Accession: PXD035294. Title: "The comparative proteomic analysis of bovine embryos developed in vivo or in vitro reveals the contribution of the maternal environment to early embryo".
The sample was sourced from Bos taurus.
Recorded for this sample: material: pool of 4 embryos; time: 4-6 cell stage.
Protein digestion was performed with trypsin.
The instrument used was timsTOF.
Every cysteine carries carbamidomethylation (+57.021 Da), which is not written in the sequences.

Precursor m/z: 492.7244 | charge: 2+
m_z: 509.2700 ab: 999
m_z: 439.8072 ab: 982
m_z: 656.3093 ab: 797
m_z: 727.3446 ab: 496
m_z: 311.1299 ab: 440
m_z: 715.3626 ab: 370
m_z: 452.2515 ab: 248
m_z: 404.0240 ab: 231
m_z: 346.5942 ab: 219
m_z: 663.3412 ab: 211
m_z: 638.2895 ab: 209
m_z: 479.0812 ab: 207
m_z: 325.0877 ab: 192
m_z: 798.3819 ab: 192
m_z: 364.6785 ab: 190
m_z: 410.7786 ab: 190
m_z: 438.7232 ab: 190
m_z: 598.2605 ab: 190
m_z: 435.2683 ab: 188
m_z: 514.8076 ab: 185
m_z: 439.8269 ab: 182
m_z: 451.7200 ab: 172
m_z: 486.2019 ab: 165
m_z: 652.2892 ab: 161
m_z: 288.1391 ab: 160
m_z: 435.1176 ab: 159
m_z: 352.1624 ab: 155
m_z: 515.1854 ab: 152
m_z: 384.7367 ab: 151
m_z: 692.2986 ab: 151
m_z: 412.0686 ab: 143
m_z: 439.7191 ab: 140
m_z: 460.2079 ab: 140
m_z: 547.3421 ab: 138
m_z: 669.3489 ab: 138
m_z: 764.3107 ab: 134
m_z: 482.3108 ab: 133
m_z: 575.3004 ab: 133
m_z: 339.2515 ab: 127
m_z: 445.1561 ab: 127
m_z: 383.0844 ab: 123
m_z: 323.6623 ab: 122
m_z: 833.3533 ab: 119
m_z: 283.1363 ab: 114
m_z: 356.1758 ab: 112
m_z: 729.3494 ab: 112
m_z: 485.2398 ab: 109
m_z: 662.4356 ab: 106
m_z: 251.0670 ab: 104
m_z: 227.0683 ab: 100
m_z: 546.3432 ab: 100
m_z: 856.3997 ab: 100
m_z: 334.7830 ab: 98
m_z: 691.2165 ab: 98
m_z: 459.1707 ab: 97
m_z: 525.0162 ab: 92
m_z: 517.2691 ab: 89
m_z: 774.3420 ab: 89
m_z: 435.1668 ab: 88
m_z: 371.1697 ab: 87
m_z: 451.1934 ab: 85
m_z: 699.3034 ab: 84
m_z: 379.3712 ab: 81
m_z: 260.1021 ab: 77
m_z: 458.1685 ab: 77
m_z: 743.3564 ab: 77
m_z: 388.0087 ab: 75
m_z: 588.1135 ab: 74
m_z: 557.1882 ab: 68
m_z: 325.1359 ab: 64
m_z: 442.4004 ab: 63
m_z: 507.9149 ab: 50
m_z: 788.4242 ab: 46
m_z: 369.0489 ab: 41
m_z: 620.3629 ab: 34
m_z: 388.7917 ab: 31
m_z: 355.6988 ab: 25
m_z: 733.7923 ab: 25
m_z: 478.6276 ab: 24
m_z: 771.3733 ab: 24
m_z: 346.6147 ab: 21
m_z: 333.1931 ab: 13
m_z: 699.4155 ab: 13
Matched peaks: y4 452.2515, b5-18 458.1685, y5 509.2700, b6-18 515.1854, y6-18 638.2895, y6 656.3093, y7 727.3446, b9-64 774.3420, y8 798.3819
Candidate: EGAAM[Oxidation]GFTGK (0.99)
Molecular formula: C41H65N11O15S; Calculated mass: 983.4382 Da; Precursor error: -4.0 ppm